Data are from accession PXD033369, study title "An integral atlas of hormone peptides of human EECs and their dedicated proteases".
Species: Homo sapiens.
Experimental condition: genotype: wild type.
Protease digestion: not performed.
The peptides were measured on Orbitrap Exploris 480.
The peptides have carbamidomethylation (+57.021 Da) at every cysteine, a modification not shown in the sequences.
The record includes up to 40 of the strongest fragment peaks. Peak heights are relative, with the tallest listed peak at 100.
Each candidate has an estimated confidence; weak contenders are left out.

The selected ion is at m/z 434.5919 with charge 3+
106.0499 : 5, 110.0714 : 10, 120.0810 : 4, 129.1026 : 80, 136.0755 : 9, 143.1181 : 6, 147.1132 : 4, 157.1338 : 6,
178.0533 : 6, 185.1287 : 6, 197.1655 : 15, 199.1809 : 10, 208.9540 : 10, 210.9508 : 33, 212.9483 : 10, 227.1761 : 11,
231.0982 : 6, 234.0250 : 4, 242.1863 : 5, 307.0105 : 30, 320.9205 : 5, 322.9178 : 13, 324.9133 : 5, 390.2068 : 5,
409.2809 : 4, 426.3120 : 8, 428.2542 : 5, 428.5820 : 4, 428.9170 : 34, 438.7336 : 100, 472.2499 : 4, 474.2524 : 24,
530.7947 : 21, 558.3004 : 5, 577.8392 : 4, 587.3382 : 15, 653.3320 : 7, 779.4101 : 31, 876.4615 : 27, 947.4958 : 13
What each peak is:
y7++ 438.7336
parent-NH3+++ 428.9170
y6+ 779.4101
y7+ 876.4615
y8++ 474.2524
y9++ 530.7947
y10++ 587.3382
y8+ 947.4958
int(II) 227.1761
int(II-CO) 199.1809
imm(Y) 136.0755
b4+ 426.3120
int(IA-CO) 157.1338
int(IA) 185.1287
y1+ 106.0499
y6++ 390.2068
b2+ 242.1863
b4-NH3+ 409.2809
ID: KIIAPPERKYS
Confidence: 99%
PTMs: none
Precursor error: +2.7 ppm
Share of listed intensity explained: 55%
Bond coverage: 6 of 10
Residues whose order the peaks leave open: P6-Y10